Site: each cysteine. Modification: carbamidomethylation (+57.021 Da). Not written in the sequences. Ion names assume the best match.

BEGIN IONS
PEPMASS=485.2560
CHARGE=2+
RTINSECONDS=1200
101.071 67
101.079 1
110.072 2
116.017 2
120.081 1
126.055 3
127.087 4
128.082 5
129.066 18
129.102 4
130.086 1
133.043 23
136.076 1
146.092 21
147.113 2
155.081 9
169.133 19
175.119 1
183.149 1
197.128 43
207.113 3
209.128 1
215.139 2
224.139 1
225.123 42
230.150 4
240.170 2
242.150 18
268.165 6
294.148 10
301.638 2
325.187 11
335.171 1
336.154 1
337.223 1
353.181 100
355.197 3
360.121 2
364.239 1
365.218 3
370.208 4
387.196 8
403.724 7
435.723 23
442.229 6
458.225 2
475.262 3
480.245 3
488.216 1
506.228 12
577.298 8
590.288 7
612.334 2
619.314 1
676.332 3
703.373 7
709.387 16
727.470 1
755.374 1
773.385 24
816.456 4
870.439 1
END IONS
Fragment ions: 147.113 y1, 294.148 y2, 506.228 y4, 619.314 y5, 676.332 y6, 773.385 y7, 387.196 y7²⁺, 870.439 y8, 435.723 y8²⁺, 197.128 b2, 129.102 y1-H2O, 130.086 y1-NH3, 230.150 y2-CH4SO, 442.229 y4-CH4SO, 488.216 y4-H2O, 612.334 y6-CH4SO, 709.387 y7-CH4SO, 755.374 y7-H2O, 355.197 y7-CH4SO²⁺, 403.724 y8-CH4SO²⁺, 169.133 a2, 268.165 int(PGL), 360.121 int(PDM(+15.99)), 365.218 int(PPGL), 480.245 int(PGLPD), 577.298 int(PPGLPD)
Interpretation: VPPGLPDM(+15.99)K
Reliability: 99%
Error: -2.7 ppm | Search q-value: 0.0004

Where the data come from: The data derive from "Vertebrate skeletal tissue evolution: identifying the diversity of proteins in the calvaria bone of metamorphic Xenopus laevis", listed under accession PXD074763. This one is from Xenopus laevis. Conditions of this sample: material: calvaria bone (frontoparietal); time: stage NF60 (metamorphic tadpole). The proteins had been digested by trypsin. Fragment spectra were generated by HCD and measured on Q Exactive HF-X.